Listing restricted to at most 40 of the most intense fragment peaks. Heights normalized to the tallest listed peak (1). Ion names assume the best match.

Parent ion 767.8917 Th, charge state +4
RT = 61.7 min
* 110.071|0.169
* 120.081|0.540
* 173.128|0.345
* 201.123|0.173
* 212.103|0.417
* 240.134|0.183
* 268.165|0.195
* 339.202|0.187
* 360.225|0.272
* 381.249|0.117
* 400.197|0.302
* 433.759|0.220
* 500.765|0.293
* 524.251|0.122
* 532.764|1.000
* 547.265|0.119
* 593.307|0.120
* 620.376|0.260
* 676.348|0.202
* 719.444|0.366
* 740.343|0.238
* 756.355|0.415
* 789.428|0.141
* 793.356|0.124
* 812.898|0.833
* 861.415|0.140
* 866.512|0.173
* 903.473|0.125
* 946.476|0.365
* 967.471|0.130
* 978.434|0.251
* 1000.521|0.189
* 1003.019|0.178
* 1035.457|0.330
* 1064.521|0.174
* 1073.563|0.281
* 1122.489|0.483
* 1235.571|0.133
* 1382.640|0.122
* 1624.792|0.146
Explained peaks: 593.307 -> y5, 740.343 -> y6, 967.471 -> y8, 1064.521 -> y9, 532.764 -> y9++, 400.197 -> b3, 547.265 -> b4, 756.355 -> b12++, 1624.792 -> b13, 812.898 -> b13++, 946.476 -> b16++, 1003.019 -> b17++, 676.348 -> y6-CH4SO, 789.428 -> y7-CH4SO, 1000.521 -> y9-CH4SO, 500.765 -> y9-CH4SO++, 524.251 -> y9-NH3++, 903.473 -> y16-H2O++, 173.128 -> int. VT-CO, 201.123 -> int. VT, 212.103 -> int. PN, 268.165 -> int. PIG, 381.249 -> int. LPIG, 110.071 -> immonium H, 120.081 -> immonium F
Top hit: VYHFWQVDLGHELPIGLPNIM[Oxidation]M[Oxidation]AVTR [90%]
PTMs: oxidation on M21 and oxidation on M22 | Calculated mass: 3067.5412 Da | Error: -1.1 ppm | Matched intensity: 67% | Bond coverage: 9 of 25 | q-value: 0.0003 | Measured neutral mass: 3067.538 Da

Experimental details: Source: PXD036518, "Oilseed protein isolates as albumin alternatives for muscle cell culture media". Recorded for this sample: organism: Brassica napus; material: rapeseed protein isolate; extract: alkaline extraction, acid precipitation, soluble at pH 7.2, ultrafiltration 3 kDa. Proteins were cut into peptides with trypsin. Instrument: Orbitrap Exploris 480; fragmentation: HCD.